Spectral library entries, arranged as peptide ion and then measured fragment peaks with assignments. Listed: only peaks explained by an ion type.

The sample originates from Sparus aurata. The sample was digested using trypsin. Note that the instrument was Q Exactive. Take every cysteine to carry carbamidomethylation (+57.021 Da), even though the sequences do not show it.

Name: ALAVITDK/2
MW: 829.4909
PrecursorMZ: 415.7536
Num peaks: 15
72.08 12 immonium V
84.08 18 immonium K-NH3
86.10 100 immonium L/I
129.10 20 y1-H2O
130.09 8 y1-NH3
147.11 12 y1
157.13 47 a2
171.11 5 internal AV
185.13 16 b2
256.16 6 b3
262.14 15 y2
363.19 8 y3
476.27 8 y4
575.34 7 y5
646.38 7 y6
Confidence: secure

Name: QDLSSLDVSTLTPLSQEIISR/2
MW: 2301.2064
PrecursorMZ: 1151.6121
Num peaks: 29
244.09 12 b2
262.15 9 y2
316.15 6 internal DLS
340.15 17 b3-NH3
357.18 19 b3
375.23 7 y3
403.18 10 internal DLSS
427.18 6 b4-NH3
488.32 6 y4
513.23 8 b5-H2O
626.31 5 b6-H2O
741.34 7 b7-H2O
759.35 9 b7
832.45 10 y7
840.41 9 b8-H2O
841.39 5 b8-NH3
858.42 6 b8
1028.49 8 b10-H2O
1042.59 100 y9
1143.64 56 y10
1256.72 21 y11
1339.76 5 y12-H2O
1357.78 23 y12
1444.80 70 y13
1543.87 23 y14
1658.89 31 y15
1771.97 6 y16
1859.01 10 y17
1946.05 6 y18
Confidence: secure

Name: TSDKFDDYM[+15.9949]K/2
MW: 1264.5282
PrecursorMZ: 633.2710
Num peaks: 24
104.05 8 immonium M
129.10 100 y1-H2O
130.09 24 y1-NH3
136.08 24 immonium Y
147.11 26 y1
161.09 24 a2
171.08 9 b2-H2O
189.09 9 b2
230.15 14 y2-CH4SO
294.15 11 y2
393.21 13 y3-CH4SO
457.21 11 y3
481.72 8 y7²⁺
508.24 12 y4-CH4SO
561.27 6 b5-H2O
572.24 9 y4
601.27 35 prec-CH4SO²⁺
623.27 14 y5-CH4SO
687.26 10 y5
694.30 6 b6
770.33 24 y6-CH4SO
809.33 16 b7
834.33 20 y6
972.39 7 b8
Confidence: secure

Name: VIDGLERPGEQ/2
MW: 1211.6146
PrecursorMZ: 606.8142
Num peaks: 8
86.10 100 immonium L/I
185.16 94 a2
213.16 26 b2
430.19 17 y4
586.29 15 y5
715.33 18 y6
885.44 31 y8
1000.47 71 y9
Confidence: secure